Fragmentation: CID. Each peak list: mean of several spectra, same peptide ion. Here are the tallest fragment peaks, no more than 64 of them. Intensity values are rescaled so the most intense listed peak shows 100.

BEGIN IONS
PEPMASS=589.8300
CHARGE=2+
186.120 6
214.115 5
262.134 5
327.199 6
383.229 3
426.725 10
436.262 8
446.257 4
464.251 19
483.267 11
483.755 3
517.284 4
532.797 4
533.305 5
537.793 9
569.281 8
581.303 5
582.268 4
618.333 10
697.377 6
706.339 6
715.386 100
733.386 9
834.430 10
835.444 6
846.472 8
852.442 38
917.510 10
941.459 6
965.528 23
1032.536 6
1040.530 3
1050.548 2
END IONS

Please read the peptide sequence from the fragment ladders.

The uncharged mass of the precursor at m/z 589.8300 (2+) is 1177.645 Da.

y series, C-terminal residue first, counted from water plus a proton (19.018):
y2 262.134: +243.116 = tentatively D + K, or G + W, or R + S, order unknown
y4 446.257: +184.123 = tentatively A + L/I, order unknown
y5 517.284: +71.027 = A
y6 618.333: +101.049 = T
y7 715.386: +97.053 = P
y8 852.442: +137.056 = H
y9 965.528: +113.086 = L/I
Remaining mass between the last y ion and MH+: 213.12 = tentatively G + R, or N + V, order unknown

Series: b; read from: N-terminus; start: a proton (1.007):
b2 214.115: +213.108 = tentatively G + R, or N + V, order unknown
b3 327.199: +113.084 = L/I
b4 464.251: +137.052 = H
b? 733.386: +269.135 = a stretch of undetermined residues
b? 846.472: +113.086 = L/I
b? 917.510: +71.038 = A
b? 1032.536: +115.026 = D
The last b ion falls 128.11 short of MH+ minus water, which corresponds to K

Sequence with mass gaps: <gap 213.108>LHPTALADK. Read L as L or I.

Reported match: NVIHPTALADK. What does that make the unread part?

The gap of 213.108 is NV, calculated 213.111.
Peptide mass: 1177.646 Da (calculated).

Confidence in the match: confident
Interpreted peaks:
m/z 186.120: a2
m/z 214.115: b2
m/z 262.134: y2
m/z 327.199: b3
m/z 383.229: internal PTAL
m/z 426.725: y8^2+
m/z 436.262: a4
m/z 446.257: y4
m/z 464.251: b4
m/z 483.267: y9^2+
m/z 517.284: y5
m/z 532.797: y10^2+
m/z 533.305: y10^2+ M+1
m/z 569.281: internal PTALAD
m/z 581.303: parent-NH3^2+
m/z 618.333: y6
m/z 697.377: y7-H2O
m/z 715.386: y7
m/z 733.386: b7
m/z 834.430: y8-H2O
m/z 835.444: y8-H2O M+1
m/z 846.472: b8
m/z 852.442: y8
m/z 917.510: b9
m/z 965.528: y9
m/z 1032.536: b10